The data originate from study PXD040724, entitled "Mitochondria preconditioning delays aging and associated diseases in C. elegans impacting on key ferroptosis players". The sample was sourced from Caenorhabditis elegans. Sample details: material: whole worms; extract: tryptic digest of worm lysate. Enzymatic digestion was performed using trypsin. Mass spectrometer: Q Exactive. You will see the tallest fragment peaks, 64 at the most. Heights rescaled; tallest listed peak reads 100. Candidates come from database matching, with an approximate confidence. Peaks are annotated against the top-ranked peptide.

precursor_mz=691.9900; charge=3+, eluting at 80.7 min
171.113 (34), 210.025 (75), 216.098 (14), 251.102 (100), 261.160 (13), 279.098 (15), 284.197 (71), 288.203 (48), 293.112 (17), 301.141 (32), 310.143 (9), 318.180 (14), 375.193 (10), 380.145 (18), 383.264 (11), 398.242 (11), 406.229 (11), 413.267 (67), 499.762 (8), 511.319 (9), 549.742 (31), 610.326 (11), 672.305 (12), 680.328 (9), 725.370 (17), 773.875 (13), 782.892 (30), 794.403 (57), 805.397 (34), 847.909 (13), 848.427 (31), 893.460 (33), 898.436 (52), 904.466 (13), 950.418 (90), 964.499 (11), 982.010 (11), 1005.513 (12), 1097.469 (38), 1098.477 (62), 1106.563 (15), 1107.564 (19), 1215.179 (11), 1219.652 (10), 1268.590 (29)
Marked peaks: 805.397 [y6] | 904.466 [y7 +V] | 1005.513 [y8 +T] | 1106.563 [y9 +T] | 1219.652 [y10 +L] | 610.326 [y10^2] | 725.370 [y12^2 +TE] | 847.909 [y14^2 +MN] | 898.436 [y15^2 +T] | 279.098 [b2 +DY] | 380.145 [b3 +T] | 950.418 [b16^2] | 773.875 [y13-NH3^2] | 251.102 [a2] | 1107.564 [y9 13C]
Assignment: DYTMNTELTTVC(cam)DKQVR
Assignment confidence: 99%
Modified residues: carbamidomethylation on C12
Chemical formula: C85H140N24O32S2
Precursor error: -1.2 ppm
Source protein: Vitellogenin-2 (vit-2, P05690)
Protein positions: 1089-1105